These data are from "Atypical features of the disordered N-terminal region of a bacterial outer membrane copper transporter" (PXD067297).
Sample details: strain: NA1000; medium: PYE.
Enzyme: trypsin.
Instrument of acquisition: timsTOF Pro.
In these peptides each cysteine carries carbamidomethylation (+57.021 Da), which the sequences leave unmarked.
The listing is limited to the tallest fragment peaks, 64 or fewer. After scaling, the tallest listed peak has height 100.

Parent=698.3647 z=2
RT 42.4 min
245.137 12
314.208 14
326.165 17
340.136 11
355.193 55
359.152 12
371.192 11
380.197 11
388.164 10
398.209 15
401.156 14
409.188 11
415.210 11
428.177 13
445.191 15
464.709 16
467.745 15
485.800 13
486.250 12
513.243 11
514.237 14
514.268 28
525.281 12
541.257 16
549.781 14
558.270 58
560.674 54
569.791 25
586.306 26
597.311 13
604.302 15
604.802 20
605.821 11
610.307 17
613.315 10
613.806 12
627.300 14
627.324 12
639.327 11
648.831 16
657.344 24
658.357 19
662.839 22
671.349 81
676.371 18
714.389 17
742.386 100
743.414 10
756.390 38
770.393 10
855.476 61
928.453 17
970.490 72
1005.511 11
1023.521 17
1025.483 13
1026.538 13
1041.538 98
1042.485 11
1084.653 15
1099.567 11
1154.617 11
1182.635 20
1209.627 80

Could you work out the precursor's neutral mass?
1394.715 Da, where the mass equals 2 times (m/z − 1.00728).

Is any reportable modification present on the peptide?
No reportable modification.

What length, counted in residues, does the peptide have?
It has 14 residues.

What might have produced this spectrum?
GHYSLLAIDAPAPA (99%)

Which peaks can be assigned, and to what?
* 314.208 = internal-SLL
* 340.136 = b3-H2O+
* 355.193 = y4+
* 371.192 = internal-AIDA
* 445.191 = b4+
* 541.257 = y6+
* 558.270 = b5+
* 569.791 = b11++
* 671.349 = b6+
* 714.389 = a7+
* 742.386 = b7+
* 855.476 = b8+
* 970.490 = b9+
* 1023.521 = b10-H2O+
* 1041.538 = b10+
* 1209.627 = b12+

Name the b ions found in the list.
b4, b5, b6, b7, b8, b9, b10, b11 and b12.

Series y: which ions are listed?
y4 and y6.

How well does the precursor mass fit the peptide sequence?
From the calculated m/z, 698.3670, an error of -3.3 ppm follows.

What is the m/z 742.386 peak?
m/z 742.386 is b7+: the first 7 residues (GHYSLLA), charge 1+.